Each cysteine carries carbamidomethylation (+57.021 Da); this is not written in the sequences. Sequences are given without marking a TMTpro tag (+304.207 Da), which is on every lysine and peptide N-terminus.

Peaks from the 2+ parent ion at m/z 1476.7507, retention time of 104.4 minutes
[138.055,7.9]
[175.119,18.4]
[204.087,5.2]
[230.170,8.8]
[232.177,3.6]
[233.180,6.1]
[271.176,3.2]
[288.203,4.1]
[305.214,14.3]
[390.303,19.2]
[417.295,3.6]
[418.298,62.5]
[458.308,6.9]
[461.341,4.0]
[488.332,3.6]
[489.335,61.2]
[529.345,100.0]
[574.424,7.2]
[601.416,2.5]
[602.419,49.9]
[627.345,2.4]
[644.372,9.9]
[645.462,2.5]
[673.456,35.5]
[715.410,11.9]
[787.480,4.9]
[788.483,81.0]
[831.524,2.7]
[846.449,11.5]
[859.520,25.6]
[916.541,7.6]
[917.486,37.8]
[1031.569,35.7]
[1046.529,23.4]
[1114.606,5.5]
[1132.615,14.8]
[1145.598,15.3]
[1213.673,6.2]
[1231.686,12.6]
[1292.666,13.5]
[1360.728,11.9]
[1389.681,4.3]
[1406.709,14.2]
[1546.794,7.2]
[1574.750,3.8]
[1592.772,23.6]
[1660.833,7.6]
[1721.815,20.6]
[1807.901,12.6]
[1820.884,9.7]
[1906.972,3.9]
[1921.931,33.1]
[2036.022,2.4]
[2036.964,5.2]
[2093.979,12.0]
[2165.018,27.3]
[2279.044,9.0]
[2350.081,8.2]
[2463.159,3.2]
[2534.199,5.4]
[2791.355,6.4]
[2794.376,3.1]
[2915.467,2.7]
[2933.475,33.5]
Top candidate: LALADAGDTVEDANFVEAMADAGILR
How sure: almost certain
Molecular formula: C121[13C]7H207N31[15N]2O44S; Theoretical neutral mass: 2951.4871 Da; Intensity explained: 89%; Protein's organism: Rattus norvegicus; Neutral mass: 2951.487 Da
What each peak is: 175.119 = y1; 288.203 = y2; 458.308 = y4; 529.345 = y5; 644.372 = y6; 715.410 = y7; 846.449 = y8; 917.486 = y9; 1046.529 = y10; 1145.598 = y11; 1292.666 = y12; 1406.709 = y13; 1592.772 = y15; 1721.815 = y16; 1820.884 = y17; 1921.931 = y18; 2036.964 = y19; 2093.979 = y20; 2165.018 = y21; 418.298 = b1; 489.335 = b2; 602.419 = b3; 673.456 = b4; 788.483 = b5; 859.520 = b6; 916.541 = b7; 1031.569 = b8; 1132.615 = b9; 1231.686 = b10; 1360.728 = b11; 1546.794 = b13; 1660.833 = b14; 1807.901 = b15; 1906.972 = b16; 2036.022 = b17; 271.176 = y2-NH3; 627.345 = y6-NH3; 1389.681 = y13-NH3; 1574.750 = y15-H2O; 1114.606 = b9-H2O; 1213.673 = b10-H2O; 2534.199 = b23-H2O; 390.303 = a1; 461.341 = a2; 574.424 = a3; 645.462 = a4; 831.524 = a6; 305.214 = whole tag

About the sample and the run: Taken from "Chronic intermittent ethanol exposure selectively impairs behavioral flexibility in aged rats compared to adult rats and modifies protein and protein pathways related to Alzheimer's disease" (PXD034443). The sample was prepared from Rattus norvegicus. Sample conditions: material: hippocampus; time: aged (70 weeks old at start); tmt mix: ethanol gavage and water gavage rats; fraction: 19. Proteins were subjected to digestion with trypsin. Run on Q Exactive HF.